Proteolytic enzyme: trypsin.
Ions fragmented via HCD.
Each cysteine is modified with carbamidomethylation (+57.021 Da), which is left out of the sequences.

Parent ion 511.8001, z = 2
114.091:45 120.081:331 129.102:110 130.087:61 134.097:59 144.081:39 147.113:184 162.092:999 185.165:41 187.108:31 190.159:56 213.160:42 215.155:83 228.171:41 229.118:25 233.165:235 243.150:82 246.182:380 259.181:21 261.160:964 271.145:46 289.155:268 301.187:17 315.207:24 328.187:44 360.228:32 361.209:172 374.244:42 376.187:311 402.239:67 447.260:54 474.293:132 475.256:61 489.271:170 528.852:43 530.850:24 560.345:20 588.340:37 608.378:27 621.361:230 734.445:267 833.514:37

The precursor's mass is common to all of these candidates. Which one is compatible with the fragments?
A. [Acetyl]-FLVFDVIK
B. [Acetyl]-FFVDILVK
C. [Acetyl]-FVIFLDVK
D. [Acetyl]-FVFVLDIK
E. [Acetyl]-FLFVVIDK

C.

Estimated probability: 0.99
What each peak is: imm F = 120.081, y1-H2O = 129.102, y1-NH3 = 130.087, y1 = 147.113, a1 = 162.092, internal VI-CO = 185.165, internal VI = 213.160, y2-H2O = 228.171, internal LD = 229.118, y2 = 246.182, a2 = 261.160, b2-H2O = 271.145, b2 = 289.155, internal LDV = 328.187, internal VIF = 360.228, y3 = 361.209, a3 = 374.244, internal FLD = 376.187, b3 = 402.239, y4 = 474.293, internal FLDV = 475.256, internal IFLD = 489.271, y5 = 621.361, y6 = 734.445, y7 = 833.514